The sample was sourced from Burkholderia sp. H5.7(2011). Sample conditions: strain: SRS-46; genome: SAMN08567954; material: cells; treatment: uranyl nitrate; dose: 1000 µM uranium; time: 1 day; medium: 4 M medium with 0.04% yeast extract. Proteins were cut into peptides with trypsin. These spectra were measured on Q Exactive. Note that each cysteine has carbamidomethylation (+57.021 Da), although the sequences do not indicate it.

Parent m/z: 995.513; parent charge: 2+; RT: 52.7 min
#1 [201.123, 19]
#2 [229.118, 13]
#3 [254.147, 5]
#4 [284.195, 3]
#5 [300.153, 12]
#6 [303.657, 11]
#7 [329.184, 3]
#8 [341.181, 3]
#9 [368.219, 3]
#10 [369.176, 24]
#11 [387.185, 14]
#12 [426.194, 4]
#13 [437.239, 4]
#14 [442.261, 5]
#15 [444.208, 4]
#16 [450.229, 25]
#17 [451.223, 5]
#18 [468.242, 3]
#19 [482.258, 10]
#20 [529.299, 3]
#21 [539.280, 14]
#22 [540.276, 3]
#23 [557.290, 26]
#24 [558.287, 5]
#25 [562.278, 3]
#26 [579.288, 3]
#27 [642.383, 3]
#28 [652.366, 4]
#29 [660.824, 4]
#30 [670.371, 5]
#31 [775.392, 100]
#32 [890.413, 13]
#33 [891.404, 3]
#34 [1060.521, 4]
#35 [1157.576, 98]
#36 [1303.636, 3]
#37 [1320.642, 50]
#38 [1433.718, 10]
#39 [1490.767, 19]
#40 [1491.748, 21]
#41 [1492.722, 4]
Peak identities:
y7: 775.39
y11: 1157.58
y12: 1320.64
b6: 557.29
y4: 450.23
b4-H2O: 369.18
a2: 201.12
b4: 387.19
b6-H2O: 539.28
b2: 229.12
y8: 890.41
b3: 300.15
b5-H2O: 482.26
y13: 1433.72
b7: 670.37
b7-H2O: 652.37
y10: 1060.52
y12^2: 660.82
internal-LGI: 284.20
y11^2: 579.29
a6: 529.30
a7: 642.38
Leading candidate: DIASLGIYPAVDPLDSTSR
Probability: 0.98
Modifications: none
Share of listed intensity explained: 80%
Measured neutral mass: 1989.011 Da